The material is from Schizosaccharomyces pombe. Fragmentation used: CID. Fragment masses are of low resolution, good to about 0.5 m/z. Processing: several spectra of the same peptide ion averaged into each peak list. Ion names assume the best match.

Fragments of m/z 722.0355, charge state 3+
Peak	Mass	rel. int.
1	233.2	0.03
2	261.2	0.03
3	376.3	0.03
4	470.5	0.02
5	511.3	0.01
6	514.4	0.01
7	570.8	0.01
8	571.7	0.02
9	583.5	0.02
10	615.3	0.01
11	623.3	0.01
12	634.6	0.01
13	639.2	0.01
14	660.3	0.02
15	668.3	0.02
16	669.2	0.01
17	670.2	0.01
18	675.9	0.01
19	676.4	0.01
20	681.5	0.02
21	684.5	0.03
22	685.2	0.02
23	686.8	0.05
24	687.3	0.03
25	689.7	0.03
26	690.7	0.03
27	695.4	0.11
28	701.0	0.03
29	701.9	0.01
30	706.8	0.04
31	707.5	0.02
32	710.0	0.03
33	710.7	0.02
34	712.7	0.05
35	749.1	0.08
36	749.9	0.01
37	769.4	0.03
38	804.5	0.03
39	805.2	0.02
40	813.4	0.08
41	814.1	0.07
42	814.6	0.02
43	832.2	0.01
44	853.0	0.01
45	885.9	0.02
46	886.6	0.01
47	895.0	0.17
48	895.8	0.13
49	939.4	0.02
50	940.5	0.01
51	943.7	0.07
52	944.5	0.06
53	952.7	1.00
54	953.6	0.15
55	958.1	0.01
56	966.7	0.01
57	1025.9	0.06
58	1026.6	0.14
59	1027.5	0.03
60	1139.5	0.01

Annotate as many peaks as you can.
y10 1026.6, y14++ 749.1, y15++ +E 813.4, y16++ +Y 895.0, y17++ +D 952.7, b2 +IF 261.2, b3 +D 376.3, y15-H2O++ 804.5, y17-H2O++ 943.7, a2 233.2, y10 13C 1027.5

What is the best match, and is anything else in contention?
#1 IFDYETQQISGLADLHVSK | 99%

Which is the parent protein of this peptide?
Ubiquitin carboxyl-terminal hydrolase 15 (ubp15, Q9UTT1), residues 721 to 739.